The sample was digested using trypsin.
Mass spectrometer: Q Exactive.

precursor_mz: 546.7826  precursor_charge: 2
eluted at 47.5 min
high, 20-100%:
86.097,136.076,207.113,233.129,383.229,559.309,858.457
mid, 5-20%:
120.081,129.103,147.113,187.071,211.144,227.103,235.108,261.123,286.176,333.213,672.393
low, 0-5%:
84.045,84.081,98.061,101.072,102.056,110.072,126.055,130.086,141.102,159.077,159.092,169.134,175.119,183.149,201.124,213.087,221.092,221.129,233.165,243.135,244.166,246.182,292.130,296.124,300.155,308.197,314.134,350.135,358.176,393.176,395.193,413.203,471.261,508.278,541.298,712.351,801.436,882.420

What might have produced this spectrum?
AYGELPESVK
Estimated probability: 0.99

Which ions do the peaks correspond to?
y1 147.113; y2 246.182; y3 333.213; y5 559.309; y6 672.393; y7 801.436; y8 858.457; b2 235.108; b3 292.130; y1-H2O 129.103; y1-NH3 130.086; y5-H2O 541.298; a2 207.113; internal GE-CO 159.077; internal LP-CO 183.149; internal GE 187.071; internal LP 211.144; internal YG 221.092; internal PE 227.103; internal EL 243.135; internal PES-H2O 296.124; internal GEL 300.155; internal PES 314.134; internal YGE 350.135; internal PESV 413.203; Imm-E-H2O 84.045; Imm-K-NH3 84.081; Imm-L/I 86.097; Imm-E 102.056; Imm-Y 136.076

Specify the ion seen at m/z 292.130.
m/z 292.130 is b3: the first 3 residues (AYG), charge 1+.

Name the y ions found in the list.
y1, y2, y3, y5, y6, y7 and y8.